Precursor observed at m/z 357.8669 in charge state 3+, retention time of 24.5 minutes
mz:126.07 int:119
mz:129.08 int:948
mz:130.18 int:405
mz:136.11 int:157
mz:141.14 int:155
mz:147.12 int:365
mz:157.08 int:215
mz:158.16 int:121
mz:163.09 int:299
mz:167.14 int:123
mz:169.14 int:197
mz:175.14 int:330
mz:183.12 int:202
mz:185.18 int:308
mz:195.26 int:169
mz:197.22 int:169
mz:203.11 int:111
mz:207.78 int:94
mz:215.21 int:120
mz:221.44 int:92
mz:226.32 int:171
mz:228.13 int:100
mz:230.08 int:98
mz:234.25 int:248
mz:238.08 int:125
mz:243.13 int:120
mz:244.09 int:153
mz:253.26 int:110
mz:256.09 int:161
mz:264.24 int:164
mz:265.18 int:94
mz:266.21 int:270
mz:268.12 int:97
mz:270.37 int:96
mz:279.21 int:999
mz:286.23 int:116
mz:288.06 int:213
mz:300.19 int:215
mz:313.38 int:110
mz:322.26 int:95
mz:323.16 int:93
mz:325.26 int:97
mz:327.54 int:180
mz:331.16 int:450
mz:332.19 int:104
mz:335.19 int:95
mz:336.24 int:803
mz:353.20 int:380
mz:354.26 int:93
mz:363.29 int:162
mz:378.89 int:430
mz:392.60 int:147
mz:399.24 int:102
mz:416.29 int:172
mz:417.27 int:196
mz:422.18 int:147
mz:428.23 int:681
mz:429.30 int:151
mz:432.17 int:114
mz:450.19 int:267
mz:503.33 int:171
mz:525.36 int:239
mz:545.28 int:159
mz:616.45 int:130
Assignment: APSPPPPPPSK (confident)
Calculated monoisotopic mass: 1070.5760 Da; Precursor error: +2.6 ppm; Intensity explained: 33%; Bonds covered: 9 of 10; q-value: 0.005; Neutral mass: 1070.579 Da; Order not fixed by the main ion series: A1-P2
Peak identities:
mz:126.07 int:119 "unassigned"
mz:129.08 int:948 "y1-H2O+"
mz:130.18 int:405 "unassigned"
mz:136.11 int:157 "unassigned"
mz:141.14 int:155 "a2+"
mz:147.12 int:365 "y1+"
mz:157.08 int:215 "unassigned"
mz:158.16 int:121 "unassigned"
mz:163.09 int:299 "unassigned"
mz:167.14 int:123 "unassigned"
mz:169.14 int:197 "b2+"
mz:175.14 int:330 "unassigned"
mz:183.12 int:202 "unassigned"
mz:185.18 int:308 "unassigned"
mz:195.26 int:169 "unassigned"
mz:197.22 int:169 "unassigned"
mz:203.11 int:111 "unassigned"
mz:207.78 int:94 "unassigned"
mz:215.21 int:120 "unassigned"
mz:221.44 int:92 "unassigned"
mz:226.32 int:171 "unassigned"
mz:228.13 int:100 "a3+"
mz:230.08 int:98 "unassigned"
mz:234.25 int:248 "y2+"
mz:238.08 int:125 "b3-H2O+"
mz:243.13 int:120 "unassigned"
mz:244.09 int:153 "unassigned"
mz:253.26 int:110 "unassigned"
mz:256.09 int:161 "b3+"
mz:264.24 int:164 "unassigned"
mz:265.18 int:94 "unassigned"
mz:266.21 int:270 "unassigned"
mz:268.12 int:97 "unassigned"
mz:270.37 int:96 "unassigned"
mz:279.21 int:999 "unassigned"
mz:286.23 int:116 "unassigned"
mz:288.06 int:213 "unassigned"
mz:300.19 int:215 "unassigned"
mz:313.38 int:110 "unassigned"
mz:322.26 int:95 "unassigned"
mz:323.16 int:93 "unassigned"
mz:325.26 int:97 "unassigned"
mz:327.54 int:180 "unassigned"
mz:331.16 int:450 "y3+"
mz:332.19 int:104 "unassigned"
mz:335.19 int:95 "b4-H2O+"
mz:336.24 int:803 "unassigned"
mz:353.20 int:380 "b4+"
mz:354.26 int:93 "b4+ isotope"
mz:363.29 int:162 "unassigned"
mz:378.89 int:430 "unassigned"
mz:392.60 int:147 "unassigned"
mz:399.24 int:102 "unassigned"
mz:416.29 int:172 "unassigned"
mz:417.27 int:196 "unassigned"
mz:422.18 int:147 "unassigned"
mz:428.23 int:681 "y4+"
mz:429.30 int:151 "y4+ isotope"
mz:432.17 int:114 "unassigned"
mz:450.19 int:267 "b5+"
mz:503.33 int:171 "unassigned"
mz:525.36 int:239 "y5+"
mz:545.28 int:159 "unassigned"
mz:616.45 int:130 "unassigned"

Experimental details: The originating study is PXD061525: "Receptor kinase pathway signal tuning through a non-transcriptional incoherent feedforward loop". The specimen is from Arabidopsis thaliana. The study asks how CLE45 peptide signalling through the receptor kinase BAM3 regulates its downstream effector MAKR5 in Arabidopsis vascular development. MAKR5-GFP was immunoprecipitated from wild-type or bam3-2 backgrounds after mock or CLE45 treatment in three experiments (roots, seedlings, VISUAL-assay cotyledons). Interactors and MAKR5 phosphorylation were analysed by LC-MS/MS. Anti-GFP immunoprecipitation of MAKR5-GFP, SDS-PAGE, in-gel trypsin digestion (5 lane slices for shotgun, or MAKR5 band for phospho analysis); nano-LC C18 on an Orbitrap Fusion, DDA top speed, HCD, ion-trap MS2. The sample: treatment: mock; material: seedlings; time: 2 h treatment; extract: anti-GFP immunoprecipitate, MAKR5 gel band 60-100 kDa. Peptides were produced with trypsin as the protease. Recorded on Orbitrap Fusion. Fragment masses are of low resolution, good to about 0.5 m/z.